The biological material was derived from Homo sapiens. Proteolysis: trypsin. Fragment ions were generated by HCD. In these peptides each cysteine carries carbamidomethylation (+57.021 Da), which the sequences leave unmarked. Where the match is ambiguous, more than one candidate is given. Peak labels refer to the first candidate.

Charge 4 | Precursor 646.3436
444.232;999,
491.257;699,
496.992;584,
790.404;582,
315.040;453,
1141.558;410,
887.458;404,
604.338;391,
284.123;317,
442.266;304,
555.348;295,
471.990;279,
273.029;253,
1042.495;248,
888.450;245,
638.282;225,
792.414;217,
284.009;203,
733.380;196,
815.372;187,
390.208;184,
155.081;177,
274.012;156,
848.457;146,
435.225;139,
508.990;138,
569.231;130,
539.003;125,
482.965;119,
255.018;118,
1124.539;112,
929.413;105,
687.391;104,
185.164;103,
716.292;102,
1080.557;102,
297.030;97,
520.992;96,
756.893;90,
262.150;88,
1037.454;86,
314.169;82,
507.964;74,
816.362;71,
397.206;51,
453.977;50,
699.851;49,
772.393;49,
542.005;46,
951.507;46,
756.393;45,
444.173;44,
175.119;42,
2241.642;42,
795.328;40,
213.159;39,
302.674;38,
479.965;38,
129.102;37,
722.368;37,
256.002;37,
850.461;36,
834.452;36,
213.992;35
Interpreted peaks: y1 (175.119), y2 (262.150), y3 (390.208), y4 (491.257), y5 (604.338), y5^2+ (302.674), y6 (733.380), y7 (790.404), y8 (887.458), y8^2+ (444.232), b5 (569.231), b6 (716.292), b7 (815.372), b8 (929.413), b9 (1042.495), b10 (1141.558), b12^2+ (699.851), b13^2+ (756.393), b15^2+ (848.457), y7-18 (772.393), y8-18^2+ (435.225), b10-17 (1124.539), internal PG (155.081), internal LV-28 (185.164), internal LV (213.159), internal PGE (284.123), internal ELA (314.169), internal LPGE (397.206), internal KELA (442.266)
ID: SNTHEFVNLVKELALPGELTQSR, probability 0.99
Modified residues: none
Chemical formula: C113H184N32O37
Precursor mass error: -1.8 ppm
Protein's organism: Homo sapiens